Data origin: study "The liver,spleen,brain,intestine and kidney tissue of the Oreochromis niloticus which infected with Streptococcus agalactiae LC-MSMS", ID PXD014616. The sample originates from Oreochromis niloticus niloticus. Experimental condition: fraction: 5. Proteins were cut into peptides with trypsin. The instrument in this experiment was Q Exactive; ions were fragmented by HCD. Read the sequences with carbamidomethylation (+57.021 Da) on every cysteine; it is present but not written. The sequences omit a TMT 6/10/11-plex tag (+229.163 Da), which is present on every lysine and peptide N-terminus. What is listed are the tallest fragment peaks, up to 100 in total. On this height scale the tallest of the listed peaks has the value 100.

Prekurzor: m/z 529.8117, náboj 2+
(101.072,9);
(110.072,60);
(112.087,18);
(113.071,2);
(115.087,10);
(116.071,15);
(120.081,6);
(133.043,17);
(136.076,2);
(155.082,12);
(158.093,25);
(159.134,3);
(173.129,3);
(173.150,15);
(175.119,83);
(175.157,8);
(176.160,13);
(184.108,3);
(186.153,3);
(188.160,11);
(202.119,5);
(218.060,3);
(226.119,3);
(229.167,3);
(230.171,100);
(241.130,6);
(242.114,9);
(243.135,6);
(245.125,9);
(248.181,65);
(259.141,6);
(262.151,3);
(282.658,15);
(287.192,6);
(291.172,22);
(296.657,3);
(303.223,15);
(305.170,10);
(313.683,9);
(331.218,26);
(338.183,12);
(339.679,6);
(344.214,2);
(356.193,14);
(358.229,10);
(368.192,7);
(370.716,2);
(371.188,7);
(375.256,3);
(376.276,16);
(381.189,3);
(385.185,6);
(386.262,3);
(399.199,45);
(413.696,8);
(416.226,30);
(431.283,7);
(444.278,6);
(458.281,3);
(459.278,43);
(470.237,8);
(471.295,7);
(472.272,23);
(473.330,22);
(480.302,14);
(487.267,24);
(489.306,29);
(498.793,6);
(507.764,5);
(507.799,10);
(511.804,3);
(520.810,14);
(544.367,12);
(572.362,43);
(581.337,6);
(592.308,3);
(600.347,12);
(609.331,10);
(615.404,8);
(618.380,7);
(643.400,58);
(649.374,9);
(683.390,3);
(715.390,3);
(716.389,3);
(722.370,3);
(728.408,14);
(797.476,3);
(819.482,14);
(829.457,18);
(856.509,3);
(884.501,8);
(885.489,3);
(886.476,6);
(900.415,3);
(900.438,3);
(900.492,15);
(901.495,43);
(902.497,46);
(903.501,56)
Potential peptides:
#1 TQIAPGSR	99%
Modified residues: only the fixed ones; Chemical formula: C42[13C]4H80N13[15N]O14; Cleavages seen: 6 of 7; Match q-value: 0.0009; Protein's organism: Oreochromis niloticus; Measured neutral mass: 1057.609 Da; Residues whose order the peaks leave open: P5-G6
Assigned peaks: 230.171 -> intact tag, 175.119 -> y1, 643.400 -> b4, 399.199 -> y4-NH3, 459.278 -> b2, 572.362 -> b3, 416.226 -> y4, 331.218 -> b1, 158.093 -> y1-NH3, 487.267 -> y5, 112.087 -> R-NH3 immonium, 303.223 -> a1, 356.193 -> y7-NH3^2, 520.810 -> precursor-H2O^2, 728.408 -> y7, 544.367 -> a3, 600.347 -> y6, 245.125 -> y2-NH3, 242.114 -> int. PGS, 101.072 -> Q immonium, 470.237 -> y5-NH3, 884.501 -> b7, 615.404 -> a4, 431.283 -> a2, 262.151 -> y2, 797.476 -> b6, 226.119 -> int. APG, 856.509 -> a7